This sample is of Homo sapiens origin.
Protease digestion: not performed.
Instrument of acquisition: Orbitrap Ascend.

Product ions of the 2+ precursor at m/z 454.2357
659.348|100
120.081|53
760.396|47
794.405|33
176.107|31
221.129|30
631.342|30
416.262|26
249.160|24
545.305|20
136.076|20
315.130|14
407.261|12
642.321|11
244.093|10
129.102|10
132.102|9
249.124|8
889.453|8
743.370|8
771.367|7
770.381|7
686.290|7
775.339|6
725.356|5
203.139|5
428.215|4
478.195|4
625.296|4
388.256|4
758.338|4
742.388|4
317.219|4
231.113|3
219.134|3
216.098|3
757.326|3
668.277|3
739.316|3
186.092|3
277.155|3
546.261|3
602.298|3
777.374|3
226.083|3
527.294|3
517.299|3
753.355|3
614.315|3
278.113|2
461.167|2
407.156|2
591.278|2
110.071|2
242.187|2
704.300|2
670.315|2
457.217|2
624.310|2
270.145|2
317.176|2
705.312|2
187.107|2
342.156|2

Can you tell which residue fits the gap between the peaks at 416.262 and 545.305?
The gap comes to 129.043. The residue that fits is glutamate (E), residue mass 129.043.

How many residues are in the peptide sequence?
Number of residues: 8.

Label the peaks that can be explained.
m/z 132.102: y1 +L
m/z 203.139: y2 +A
m/z 416.262: y4 +GR
m/z 545.305: y5 +E
m/z 659.348: y6 +N
m/z 760.396: y7 +T
m/z 249.124: b2 +FT
m/z 527.294: y5-18
m/z 642.321: y6-17
m/z 742.388: y7-18
m/z 743.370: y7-17
m/z 231.113: b2-18
m/z 221.129: a2
m/z 216.098: int. TN
m/z 226.083: int. NE-18
m/z 244.093: int. NE
m/z 457.217: int. NEGR
m/z 120.081: Imm-F

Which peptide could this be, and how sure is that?
FTNEGRAL
Probability correct: 99%
Other possibilities: none found

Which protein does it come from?
Transmembrane protein 43 (TMEM43, Q9BTV4), residues 51 to 58.

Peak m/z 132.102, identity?
m/z 132.102, ion y1, the last residue (L), charge 1+.

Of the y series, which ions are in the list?
y1, y2, y4, y5, y6 and y7.

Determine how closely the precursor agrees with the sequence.
Theory gives m/z 454.2352; the error is then +1.0 ppm.